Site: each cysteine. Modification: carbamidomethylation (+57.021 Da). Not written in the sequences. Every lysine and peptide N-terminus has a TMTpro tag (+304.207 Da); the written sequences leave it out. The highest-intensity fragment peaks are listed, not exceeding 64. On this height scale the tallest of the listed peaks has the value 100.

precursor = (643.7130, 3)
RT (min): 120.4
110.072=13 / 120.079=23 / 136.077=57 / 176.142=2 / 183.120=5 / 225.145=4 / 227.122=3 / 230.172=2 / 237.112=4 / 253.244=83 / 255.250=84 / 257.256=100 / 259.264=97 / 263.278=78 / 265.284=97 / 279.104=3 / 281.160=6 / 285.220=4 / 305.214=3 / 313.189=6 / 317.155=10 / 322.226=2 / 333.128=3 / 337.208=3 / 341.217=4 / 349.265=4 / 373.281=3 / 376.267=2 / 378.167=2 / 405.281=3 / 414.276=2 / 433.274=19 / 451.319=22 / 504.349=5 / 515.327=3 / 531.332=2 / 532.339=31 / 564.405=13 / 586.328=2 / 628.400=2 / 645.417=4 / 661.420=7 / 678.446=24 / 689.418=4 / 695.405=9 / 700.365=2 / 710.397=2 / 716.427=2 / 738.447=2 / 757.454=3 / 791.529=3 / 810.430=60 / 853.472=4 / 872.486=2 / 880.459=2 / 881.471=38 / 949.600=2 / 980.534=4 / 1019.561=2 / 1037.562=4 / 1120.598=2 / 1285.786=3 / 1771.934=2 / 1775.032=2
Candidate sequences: {"QVYDAVGTINLK": 0.99}
Modifications: only the fixed ones | Molecular formula: C75[13C]14H147N17[15N]4O25 | Monoisotopic mass: 1928.1228 Da | Bond coverage: 11 of 11 | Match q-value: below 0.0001 | Precursor neutral mass: 1928.117 Da | Residues the ladder does not order: none
Peak assignments: 136.077 (imm Y), 305.214 (whole tag), 341.217 (internal-INL), 378.167 (internal-VYD), 405.281 (a1), 433.274 (b1), 451.319 (y1), 504.349 (a2), 532.339 (b2), 564.405 (y2), 661.420 (y3-NH3), 678.446 (y3), 695.405 (b3), 791.529 (y4), 810.430 (b4), 853.472 (a5), 881.471 (b5), 949.600 (y6), 980.534 (b6), 1019.561 (b7-H2O), 1037.562 (b7), 1120.598 (b8-H2O)

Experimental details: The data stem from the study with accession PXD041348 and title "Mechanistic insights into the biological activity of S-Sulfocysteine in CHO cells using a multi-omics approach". Sample from Cricetulus griseus. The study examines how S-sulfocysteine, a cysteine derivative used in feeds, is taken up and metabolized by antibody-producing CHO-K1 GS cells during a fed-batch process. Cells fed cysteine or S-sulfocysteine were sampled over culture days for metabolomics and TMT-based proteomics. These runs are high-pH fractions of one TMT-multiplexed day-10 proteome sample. Recorded for this sample: run type: fraction series; strain: CHO-K1 GS; material: cells; extract: tryptic peptides, high pH reversed-phase fraction; fraction: fraction 3. Digestion of the proteins employed trypsin. Measured on timsTOF Pro.